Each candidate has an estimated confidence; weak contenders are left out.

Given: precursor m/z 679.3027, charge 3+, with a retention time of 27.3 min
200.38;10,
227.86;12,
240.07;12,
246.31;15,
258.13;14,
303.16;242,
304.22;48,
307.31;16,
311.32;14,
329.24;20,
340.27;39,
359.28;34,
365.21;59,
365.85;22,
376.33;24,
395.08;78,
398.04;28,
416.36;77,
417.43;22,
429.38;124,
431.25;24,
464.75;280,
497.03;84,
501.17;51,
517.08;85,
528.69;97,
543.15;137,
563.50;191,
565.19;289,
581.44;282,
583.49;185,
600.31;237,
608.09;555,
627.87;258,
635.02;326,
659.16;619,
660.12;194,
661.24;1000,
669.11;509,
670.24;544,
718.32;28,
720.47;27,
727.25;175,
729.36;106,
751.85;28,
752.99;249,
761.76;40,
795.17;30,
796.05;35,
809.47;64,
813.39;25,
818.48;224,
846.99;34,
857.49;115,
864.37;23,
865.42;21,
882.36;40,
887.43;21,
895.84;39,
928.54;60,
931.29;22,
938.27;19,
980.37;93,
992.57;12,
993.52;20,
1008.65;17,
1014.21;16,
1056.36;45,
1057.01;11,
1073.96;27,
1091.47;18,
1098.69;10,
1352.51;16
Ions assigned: 303.16 [y(3)] | 416.36 [y(4)] | 813.39 [y(7)] | 980.37 [y(8)] | 359.28 [b(1)] | 501.17 [b(3)] | 600.31 [b(4)] | 729.36 [b(5)] | 857.49 [b(6)] | 429.38 [b(6)^2] | 928.54 [b(7)] | 464.75 [b(7)^2] | 528.69 [b(8)^2] | 727.25 [b(11)^2] | 895.84 [b(14)^2] | 565.19 [y(5)-H2O] | 581.44 [y(10)-H2O^2] | 670.24 [y(12)-H3PO4^2] | 563.50 [b(9)-H3PO4^2] | 627.87 [b(10)-H3PO4^2] | 718.32 [b(11)-H2O^2] | 761.76 [b(12)-H3PO4^2] | 818.48 [b(13)-H3PO4^2] | 846.99 [b(14)-H3PO4^2] | 417.43 [y(4) isotope]
Shortlist:
1. (tmt)-EAAVEQAQS(ph)ETS(ph)LGAR | 95%
Modified residues: a TMT 6/10/11-plex tag on the N-terminus, phosphorylation on S9 and phosphorylation on S12; Elemental formula: C74[13C]4H133N22[15N]O36P2; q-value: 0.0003; From protein: Isoform C of DnaJ homolog subfamily B member 6 (DNAJB6, O75190-3); Location: 304-319; Species: Homo sapiens; Measured neutral mass: 2034.886 Da; Order taken from the database: E10-T11, A15-R16

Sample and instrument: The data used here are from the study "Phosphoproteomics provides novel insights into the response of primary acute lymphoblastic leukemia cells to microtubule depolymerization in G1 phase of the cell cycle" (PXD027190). The sample material stems from Homo sapiens. Conditions of this sample: strain: ALL-5 primary acute lymphoblastic leukemia cells; material: cells (G1 phase, elutriated); health: acute lymphoblastic leukemia; medium: Iscove's Modified Dulbecco's Medium with supplements; extract: phosphopeptide enriched (TiO2 and Fe-NTA). Cleavage enzyme: trypsin. Instrument used: Orbitrap Fusion Lumos. The fragment scans are low resolution (about ±0.5 m/z).